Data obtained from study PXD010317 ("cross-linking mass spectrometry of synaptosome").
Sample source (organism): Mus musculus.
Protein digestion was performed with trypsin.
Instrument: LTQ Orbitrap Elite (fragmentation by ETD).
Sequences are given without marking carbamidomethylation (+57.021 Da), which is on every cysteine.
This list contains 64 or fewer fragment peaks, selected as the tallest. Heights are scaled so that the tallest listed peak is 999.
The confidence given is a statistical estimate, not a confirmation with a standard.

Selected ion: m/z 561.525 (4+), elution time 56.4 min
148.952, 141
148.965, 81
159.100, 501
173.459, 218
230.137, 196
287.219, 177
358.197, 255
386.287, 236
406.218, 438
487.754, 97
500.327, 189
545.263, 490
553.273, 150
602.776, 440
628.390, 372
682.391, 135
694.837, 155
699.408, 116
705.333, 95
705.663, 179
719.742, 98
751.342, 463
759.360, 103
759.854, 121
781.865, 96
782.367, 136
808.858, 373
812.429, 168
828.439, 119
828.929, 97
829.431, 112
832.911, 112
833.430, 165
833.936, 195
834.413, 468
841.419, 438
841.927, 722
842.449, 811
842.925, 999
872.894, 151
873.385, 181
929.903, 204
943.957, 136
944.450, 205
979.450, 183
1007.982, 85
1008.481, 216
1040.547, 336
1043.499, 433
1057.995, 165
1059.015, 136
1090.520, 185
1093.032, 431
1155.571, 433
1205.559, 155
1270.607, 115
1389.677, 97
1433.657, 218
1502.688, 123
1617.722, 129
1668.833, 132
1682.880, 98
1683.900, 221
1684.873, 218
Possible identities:
1. LRVNQDEPADDYEAPRAGAR (99%)
Modified residues: none
Molecular formula: C93H147N31O34
Theoretical neutral mass: 2242.0727 Da
Matched intensity: 52%
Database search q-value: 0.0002
Protein match: Rho guanine nucleotide exchange factor 4 (Arhgef4, Q7TNR9)
Residues: 43-62
Precursor neutral mass: 2242.071 Da
Peak identities:
z1 +R: 159.100
z2 +A: 230.137
z4 +AG: 358.197
z7 +APR: 682.391
z8^2+ +E: 406.218
z9^2+ +Y: 487.754
z10^2+ +D: 545.263
z11^2+ +D: 602.776
z14^2+ +EPA: 751.342
z15^2+ +D: 808.858
z16^2+ +Q: 872.894
z17^2+ +N: 929.903
z18^2+ +V: 979.450
z19^3+ +R: 705.333
c2 +LR: 287.219
c3 +V: 386.287
c4 +N: 500.327
c5 +Q: 628.390
c9: 1040.547
c10 +D: 1155.571
c11 +D: 1270.607
c12 +Y: 1433.657
c13^2+ +E: 781.865
c16^2+ +APR: 943.957
c18^2+ +AG: 1007.982
c19^2+ +A: 1043.499
z10+1: 1090.520
z11+1: 1205.559
z14+1: 1502.688
z15+1: 1617.722
z19^3+ M+1: 705.663
c13^2+ M+1: 782.367
c16^2+ M+1: 944.450